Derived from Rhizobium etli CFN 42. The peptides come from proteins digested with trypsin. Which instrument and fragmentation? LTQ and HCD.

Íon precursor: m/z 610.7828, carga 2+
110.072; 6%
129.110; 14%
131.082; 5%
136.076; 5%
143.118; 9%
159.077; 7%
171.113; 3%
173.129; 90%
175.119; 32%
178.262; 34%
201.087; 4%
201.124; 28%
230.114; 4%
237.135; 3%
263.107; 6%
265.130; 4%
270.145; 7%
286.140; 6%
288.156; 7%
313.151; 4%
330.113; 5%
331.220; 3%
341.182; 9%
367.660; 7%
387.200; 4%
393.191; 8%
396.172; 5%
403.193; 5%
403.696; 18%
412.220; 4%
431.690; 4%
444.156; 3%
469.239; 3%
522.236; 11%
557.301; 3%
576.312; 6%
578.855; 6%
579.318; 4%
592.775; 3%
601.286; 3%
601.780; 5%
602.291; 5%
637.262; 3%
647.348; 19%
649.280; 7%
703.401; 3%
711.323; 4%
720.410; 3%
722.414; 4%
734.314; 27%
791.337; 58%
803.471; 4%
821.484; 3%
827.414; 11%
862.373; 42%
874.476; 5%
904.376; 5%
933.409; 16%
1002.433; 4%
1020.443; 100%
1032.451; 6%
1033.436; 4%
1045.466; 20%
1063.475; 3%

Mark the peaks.
175.119	y1
393.191	y3
522.236	y4
637.262	y5
734.314	y6
367.660	y6++
791.337	y7
396.172	y7++
862.373	y8
431.690	y8++
933.409	y9
1020.443	y10
201.124	b2
288.156	b3
1002.433	y10-H2O
270.145	b3-H2O
341.182	b4-H2O
412.220	b5-H2O
469.239	b6-H2O
173.129	a2
601.780	precursor-H2O++
131.082	internal SA-CO
159.077	internal SA
230.114	internal SAA

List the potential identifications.
TVSAAGPDEMSR
Assignment confidence: very high, 99%
Not ruled out: -

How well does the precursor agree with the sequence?
The deviation from the calculated m/z of 610.7824 is +0.6 ppm.

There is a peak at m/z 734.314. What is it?
At m/z 734.314 the ion is y6, which denotes the last 6 residues (PDEMSR), charge 1+.

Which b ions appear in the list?
b2 and b3.

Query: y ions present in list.
y1, y3, y4, y5, y6, y7, y8, y9 and y10.